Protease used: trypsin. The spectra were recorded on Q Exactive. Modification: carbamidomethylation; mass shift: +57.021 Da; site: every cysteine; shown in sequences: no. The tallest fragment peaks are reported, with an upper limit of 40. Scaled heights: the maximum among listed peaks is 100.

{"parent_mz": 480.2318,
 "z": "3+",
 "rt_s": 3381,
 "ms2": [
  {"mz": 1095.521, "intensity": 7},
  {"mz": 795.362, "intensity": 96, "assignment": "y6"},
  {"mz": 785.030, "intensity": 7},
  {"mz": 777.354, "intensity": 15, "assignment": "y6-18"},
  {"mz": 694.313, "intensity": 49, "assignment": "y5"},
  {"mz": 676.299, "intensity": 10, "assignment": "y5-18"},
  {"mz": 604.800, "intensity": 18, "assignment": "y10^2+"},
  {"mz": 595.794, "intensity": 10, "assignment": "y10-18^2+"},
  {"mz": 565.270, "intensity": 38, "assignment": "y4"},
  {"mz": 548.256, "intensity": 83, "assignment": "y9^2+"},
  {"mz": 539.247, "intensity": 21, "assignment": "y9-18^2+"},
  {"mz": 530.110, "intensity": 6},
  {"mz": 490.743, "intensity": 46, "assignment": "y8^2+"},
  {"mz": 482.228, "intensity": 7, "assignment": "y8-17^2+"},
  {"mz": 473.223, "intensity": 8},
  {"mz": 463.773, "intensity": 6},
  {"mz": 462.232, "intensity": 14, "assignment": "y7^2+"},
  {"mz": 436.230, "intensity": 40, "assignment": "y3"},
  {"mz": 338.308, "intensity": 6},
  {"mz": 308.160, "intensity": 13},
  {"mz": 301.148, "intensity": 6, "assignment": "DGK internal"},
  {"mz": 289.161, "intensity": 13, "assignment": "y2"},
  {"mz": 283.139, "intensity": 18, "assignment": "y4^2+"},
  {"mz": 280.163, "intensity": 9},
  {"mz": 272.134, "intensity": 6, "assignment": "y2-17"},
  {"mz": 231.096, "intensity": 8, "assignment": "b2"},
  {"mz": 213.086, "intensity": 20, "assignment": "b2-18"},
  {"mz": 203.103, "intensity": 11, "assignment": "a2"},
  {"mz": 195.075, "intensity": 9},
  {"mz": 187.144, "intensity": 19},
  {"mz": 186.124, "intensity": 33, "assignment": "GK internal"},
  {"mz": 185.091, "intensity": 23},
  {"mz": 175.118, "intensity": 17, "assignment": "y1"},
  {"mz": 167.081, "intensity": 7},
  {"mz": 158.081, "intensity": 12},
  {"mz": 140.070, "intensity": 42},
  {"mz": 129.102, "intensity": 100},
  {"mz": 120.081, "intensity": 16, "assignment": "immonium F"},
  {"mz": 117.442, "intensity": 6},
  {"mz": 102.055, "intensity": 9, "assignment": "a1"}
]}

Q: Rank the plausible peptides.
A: ETLDGKTEEFNR
Posterior probability: 99%

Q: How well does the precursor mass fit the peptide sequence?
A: Computed m/z 480.2318, giving 0.0 ppm error.